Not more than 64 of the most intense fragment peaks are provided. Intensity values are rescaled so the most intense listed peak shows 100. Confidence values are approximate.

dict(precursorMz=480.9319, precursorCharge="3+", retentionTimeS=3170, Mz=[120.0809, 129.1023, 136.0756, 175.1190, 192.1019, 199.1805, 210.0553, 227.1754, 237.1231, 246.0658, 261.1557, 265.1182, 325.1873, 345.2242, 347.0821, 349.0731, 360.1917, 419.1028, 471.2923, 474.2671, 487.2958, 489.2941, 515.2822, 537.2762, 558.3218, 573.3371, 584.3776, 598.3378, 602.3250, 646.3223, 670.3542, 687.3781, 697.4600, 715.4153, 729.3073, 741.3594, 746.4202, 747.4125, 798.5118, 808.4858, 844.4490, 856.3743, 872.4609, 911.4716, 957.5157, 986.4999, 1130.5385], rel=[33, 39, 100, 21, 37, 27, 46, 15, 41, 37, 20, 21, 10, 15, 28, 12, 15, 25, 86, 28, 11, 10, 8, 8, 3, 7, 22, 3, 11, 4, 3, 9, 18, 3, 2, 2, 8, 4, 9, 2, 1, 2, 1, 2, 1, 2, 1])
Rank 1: LIEVNGQNVEGLR - very high, 99%
Mods: none; Precursor error: +0.4 ppm; Explained intensity: 16%; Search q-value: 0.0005; Source protein: Na(+)/H(+) exchange regulatory cofactor NHE-RF2 (Nherf2, Q9JHL1); Protein's organism: Mus musculus; Precursor neutral mass: 1439.774 Da
Fragment matches: y1 175.12; a2 199.18; b2 227.18; y3 345.22; y4 474.27; y5 573.34; y6-NH3 670.35; y6 687.38; y8 872.46; y9 986.50
Likely co-fragmented peptide: YTIIPLNK (2+, m/z 481.29): y2 261.16; b2 265.12; y4 471.29; y5 584.38; y6 697.46; y7 798.51

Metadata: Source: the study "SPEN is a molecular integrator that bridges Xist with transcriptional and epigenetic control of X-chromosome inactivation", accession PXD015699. Species of origin: Mus musculus. Conditions of this sample: material: nuclear extract; extract: GFP-trap immunoprecipitate. Proteins were proteolysed with trypsin. The mass spectrometer used was Q Exactive HF-X, with HCD as the fragmentation method.